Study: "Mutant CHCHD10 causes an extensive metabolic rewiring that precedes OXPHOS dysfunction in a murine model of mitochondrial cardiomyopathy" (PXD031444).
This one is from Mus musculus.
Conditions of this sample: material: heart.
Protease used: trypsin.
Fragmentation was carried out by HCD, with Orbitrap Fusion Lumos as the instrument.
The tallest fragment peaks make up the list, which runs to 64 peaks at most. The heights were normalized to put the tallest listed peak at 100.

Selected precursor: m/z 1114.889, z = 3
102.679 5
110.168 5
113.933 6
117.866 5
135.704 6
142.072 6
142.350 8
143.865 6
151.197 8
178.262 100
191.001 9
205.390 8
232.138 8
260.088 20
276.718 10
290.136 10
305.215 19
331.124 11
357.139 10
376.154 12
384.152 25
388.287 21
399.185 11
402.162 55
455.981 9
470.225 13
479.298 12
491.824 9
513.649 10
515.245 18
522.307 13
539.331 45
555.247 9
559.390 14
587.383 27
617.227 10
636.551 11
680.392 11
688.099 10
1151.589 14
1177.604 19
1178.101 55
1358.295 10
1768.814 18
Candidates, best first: {"SGDAAIVEM[Oxidation]VPGK[TMTpro]PMC[Carbamidomethyl]VESFSQYPPLGR": "85%", "none of these": "15%"}
Modifications: oxidation on M9, a TMTpro tag on K13 and carbamidomethylation on C16; Chemical formula: C140[13C]7H233N35[15N]2O45S3; Calculated monoisotopic mass: 3341.6419 Da; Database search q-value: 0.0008; Precursor neutral mass: 3341.645 Da; Order not fixed by the main ion series: S1-D3, V7-V10, P11-E18, S19-Y23, P24-L26, G27-R28
Explained peaks: 232.138 (y2+), 539.331 (y5+), 1151.589 (y10+), 1177.604 (y18++), 260.088 (b3+), 331.124 (b4+), 402.162 (b5+), 515.245 (b6+), 522.307 (y5-NH3+), 384.152 (b5-H2O+), 376.154 (int(VEM[Oxidation])), 587.383 (int(PGK[TMTpro])), 305.215 (whole tag)